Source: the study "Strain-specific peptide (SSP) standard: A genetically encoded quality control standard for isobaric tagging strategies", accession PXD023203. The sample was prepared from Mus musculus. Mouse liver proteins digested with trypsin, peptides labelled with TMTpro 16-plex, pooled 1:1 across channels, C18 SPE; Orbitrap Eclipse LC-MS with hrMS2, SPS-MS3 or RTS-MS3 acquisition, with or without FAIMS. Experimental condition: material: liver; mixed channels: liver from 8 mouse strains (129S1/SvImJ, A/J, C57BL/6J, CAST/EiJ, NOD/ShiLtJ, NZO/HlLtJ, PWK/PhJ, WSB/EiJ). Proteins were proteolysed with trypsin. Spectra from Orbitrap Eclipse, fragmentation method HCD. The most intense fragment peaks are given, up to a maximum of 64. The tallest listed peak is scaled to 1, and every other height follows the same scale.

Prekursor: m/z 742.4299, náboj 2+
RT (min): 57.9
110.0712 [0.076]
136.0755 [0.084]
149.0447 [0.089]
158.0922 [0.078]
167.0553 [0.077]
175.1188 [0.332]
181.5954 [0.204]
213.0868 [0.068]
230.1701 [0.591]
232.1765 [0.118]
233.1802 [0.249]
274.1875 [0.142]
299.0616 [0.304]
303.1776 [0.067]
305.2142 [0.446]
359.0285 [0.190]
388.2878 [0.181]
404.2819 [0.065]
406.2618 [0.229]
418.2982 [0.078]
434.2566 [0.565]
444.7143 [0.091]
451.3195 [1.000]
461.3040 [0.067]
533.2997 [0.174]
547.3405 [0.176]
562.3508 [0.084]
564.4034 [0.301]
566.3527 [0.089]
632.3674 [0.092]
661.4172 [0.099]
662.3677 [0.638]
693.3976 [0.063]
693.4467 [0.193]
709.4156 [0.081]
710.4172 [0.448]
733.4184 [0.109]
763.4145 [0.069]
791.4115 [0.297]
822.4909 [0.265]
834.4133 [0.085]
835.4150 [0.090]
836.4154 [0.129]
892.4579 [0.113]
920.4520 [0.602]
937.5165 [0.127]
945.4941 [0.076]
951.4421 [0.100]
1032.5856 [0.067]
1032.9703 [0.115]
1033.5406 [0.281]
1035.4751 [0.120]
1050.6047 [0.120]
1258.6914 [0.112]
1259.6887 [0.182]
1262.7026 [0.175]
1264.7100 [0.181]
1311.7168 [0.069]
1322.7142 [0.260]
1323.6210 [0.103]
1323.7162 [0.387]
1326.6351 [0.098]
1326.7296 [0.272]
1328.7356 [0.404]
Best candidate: [TMTpro]-ELDEEIK[TMTpro]
Conf.: 0.50
Close rivals: [TMTpro]-EIDEELK[TMTpro] [0.50]
Precursor neutral mass: 1482.845 Da
Peak annotations under the best match: y1 451.3195, b3 662.3677, b5 920.4520, b1 434.2566, tag ion 305.2142, y2 564.4034, b4 791.4115, b6 1033.5406, y4 822.4909, a1 406.2618, y3 693.4467, b2 547.3405, y5 937.5165, y6 1050.6047, a5 892.4579, prec-H2O^2+ 733.4184, a4 763.4145, y6-H2O 1032.5856